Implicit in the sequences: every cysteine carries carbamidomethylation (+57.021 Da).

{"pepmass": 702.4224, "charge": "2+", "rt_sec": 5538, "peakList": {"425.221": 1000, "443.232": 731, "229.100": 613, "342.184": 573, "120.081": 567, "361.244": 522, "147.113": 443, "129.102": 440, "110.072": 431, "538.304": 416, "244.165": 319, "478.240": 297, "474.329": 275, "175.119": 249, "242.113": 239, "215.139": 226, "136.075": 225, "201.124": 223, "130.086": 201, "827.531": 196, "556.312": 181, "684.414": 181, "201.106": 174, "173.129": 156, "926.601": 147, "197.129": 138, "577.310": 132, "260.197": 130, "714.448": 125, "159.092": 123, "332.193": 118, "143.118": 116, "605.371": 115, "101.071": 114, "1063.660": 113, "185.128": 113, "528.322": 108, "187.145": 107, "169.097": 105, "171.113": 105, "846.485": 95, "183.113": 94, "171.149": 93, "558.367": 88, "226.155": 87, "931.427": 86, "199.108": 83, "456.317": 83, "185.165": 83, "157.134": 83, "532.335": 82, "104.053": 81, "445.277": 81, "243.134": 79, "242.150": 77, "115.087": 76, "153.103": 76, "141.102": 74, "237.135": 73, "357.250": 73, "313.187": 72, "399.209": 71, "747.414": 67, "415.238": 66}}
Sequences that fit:
#1 (fo)-VNVHVLGVLLGQK (70%)
Measured neutral mass: 1402.830 Da
Matched peaks: immonium Q at 101.071, immonium H at 110.072, y1-H2O at 129.102, y1-NH3 at 130.086, y1 at 147.113, b2 at 242.113, a3 at 313.187, y3 at 332.193, b8-NH3++ at 415.238, y4 at 445.277, b4 at 478.240, b10-NH3++ at 528.322, y10++ at 532.335, y5 at 558.367, b5 at 577.310, y7 at 714.448, b7 at 747.414, y8 at 827.531, b8 at 846.485, y9 at 926.601, y10 at 1063.660

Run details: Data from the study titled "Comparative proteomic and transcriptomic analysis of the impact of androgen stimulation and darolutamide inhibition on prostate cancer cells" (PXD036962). Biological source: Homo sapiens. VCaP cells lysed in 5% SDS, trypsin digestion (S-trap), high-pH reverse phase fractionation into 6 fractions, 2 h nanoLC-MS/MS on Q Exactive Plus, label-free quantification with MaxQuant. Experimental condition: strain: VCaP; material: prostate cancer cell line. Proteins were subjected to digestion with trypsin. Setup: Q Exactive Plus, HCD.